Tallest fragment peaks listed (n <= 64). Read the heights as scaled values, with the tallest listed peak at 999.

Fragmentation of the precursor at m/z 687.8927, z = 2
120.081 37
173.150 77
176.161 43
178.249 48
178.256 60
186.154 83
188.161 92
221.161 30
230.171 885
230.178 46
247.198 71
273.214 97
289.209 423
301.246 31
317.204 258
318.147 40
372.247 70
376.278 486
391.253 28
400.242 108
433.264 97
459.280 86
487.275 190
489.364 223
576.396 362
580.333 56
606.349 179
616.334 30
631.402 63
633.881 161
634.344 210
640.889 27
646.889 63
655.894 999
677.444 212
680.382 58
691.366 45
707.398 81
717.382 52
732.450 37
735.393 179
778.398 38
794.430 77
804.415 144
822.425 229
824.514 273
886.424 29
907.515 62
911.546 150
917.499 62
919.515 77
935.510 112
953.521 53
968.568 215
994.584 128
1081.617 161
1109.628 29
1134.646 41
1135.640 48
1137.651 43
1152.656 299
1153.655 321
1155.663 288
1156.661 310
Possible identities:
  [TMT6plex]-SM[Oxidation]SFTSIK[TMT6plex], 99%
Formula: C55[13C]8H105N11[15N]2O18S
Error: +5.7 ppm
Matched intensity: 57%
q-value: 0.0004
Source protein: Putative cell wall binding repeat 2-containing protein (Dhaf_4483, B8FWI6)
Measured neutral mass: 1373.771 Da
Order not shown by the fragments: none
What each peak is: 120.081: imm. F; 230.171: whole tag; 289.209: a1; 317.204: b1; 376.278: y1; 400.242: b2-CH4SO; 487.275: b3-CH4SO; 489.364: y2; 576.396: y3; 634.344: b4-CH4SO; 655.894: prec-CH4SO++; 677.444: y4; 735.393: b5-CH4SO; 822.425: b6-CH4SO; 824.514: y5; 886.424: b6; 911.546: y6; 935.510: b7-CH4SO; 994.584: y7-CH4SO

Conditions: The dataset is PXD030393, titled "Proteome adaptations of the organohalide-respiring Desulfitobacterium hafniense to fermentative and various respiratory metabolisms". Material from Desulfitobacterium hafniense DCB-2 was analysed. The sample: strain: DCB-2; material: cells; extract: OFF-Gel peptide fraction; fraction: 12. Enzymatic digestion was performed using trypsin. MS2 spectra: HCD, acquired on Orbitrap Fusion Lumos.